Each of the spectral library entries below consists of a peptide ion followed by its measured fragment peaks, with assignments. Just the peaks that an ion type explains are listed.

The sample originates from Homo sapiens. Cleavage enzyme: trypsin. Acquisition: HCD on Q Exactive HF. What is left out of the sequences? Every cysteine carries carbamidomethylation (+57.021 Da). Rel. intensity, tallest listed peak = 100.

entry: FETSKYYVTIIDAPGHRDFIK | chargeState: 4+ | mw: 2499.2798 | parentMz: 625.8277
187.14:55 (internal-TI-CO)
201.12:6 (internal-VT)
215.14:21 (internal-TI)
216.14:10 (internal-SK)
229.12:17 (internal-ID)
249.12:82 (a2)
277.12:52 (b2)
299.14:7 (internal-YY-CO)
317.18:8 (internal-TSK)
327.13:8 (internal-YY)
342.20:10 (internal-IID)
407.26:11 (y3)
443.25:8 (internal-TIID)
476.26:7 (y8-H2O^2)
480.24:9 (internal-TSKY)
485.27:62 (y8^2)
511.78:9 (y9-H2O^2)
520.79:82 (y9^2)
578.30:60 (y10^2)
593.30:7 (b5)
634.84:100 (y11^2)
679.38:7 (y17^3)
691.38:44 (y12^2)
738.34:9 (b6-H2O)
741.91:54 (y13^2)
742.06:11 (y19^3)
756.36:17 (b6)
791.45:13 (y14^2)
815.45:7 (y6)
843.42:8 (b15^2)
872.47:11 (y7)
919.42:31 (b7)
954.50:15 (y16^2)
969.53:56 (y8)
1018.50:12 (b8)
1040.56:22 (y9)
1101.52:13 (b9-H2O)
1119.54:16 (b9)
1155.59:25 (y10)
1268.66:12 (y11)
Posterior probability: 99%

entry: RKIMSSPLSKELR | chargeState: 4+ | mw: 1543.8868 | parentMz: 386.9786
175.12:100 (y1)
264.66:20 (y4-NH3^2)
268.17:19 (b2-NH3)
285.20:36 (b2)
288.20:54 (y2)
343.19:27 (b6-H2O^2)
352.20:33 (b6^2)
391.72:21 (b7-H2O^2)
417.24:67 (y3)
421.76:72 (y7^2)
465.27:21 (y8^2)
508.79:25 (y9^2)
509.30:28 (y9^2 M+1)
545.34:30 (y4)
632.37:74 (y5)
842.50:22 (y7)
Posterior probability: 99%

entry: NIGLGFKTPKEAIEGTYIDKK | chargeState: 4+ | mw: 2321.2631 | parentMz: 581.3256
171.11:7 (internal-IG)
200.14:100 (a2)
228.13:28 (b2)
244.13:6 (internal-DK)
257.20:5 (y2-H2O)
275.21:28 (y2)
285.16:8 (b3)
390.24:8 (y3)
392.18:5 (internal-YID)
437.25:5 (b5-H2O)
503.32:13 (y4)
642.35:6 (y17^3)
666.38:13 (y5)
699.06:28 (y19^3)
746.40:6 (y13^2)
796.92:7 (y14^2)
824.46:21 (y7)
935.49:9 (y8-H2O)
953.49:19 (y8)
1066.56:5 (y9)
1137.60:5 (y10)
Posterior probability: 99%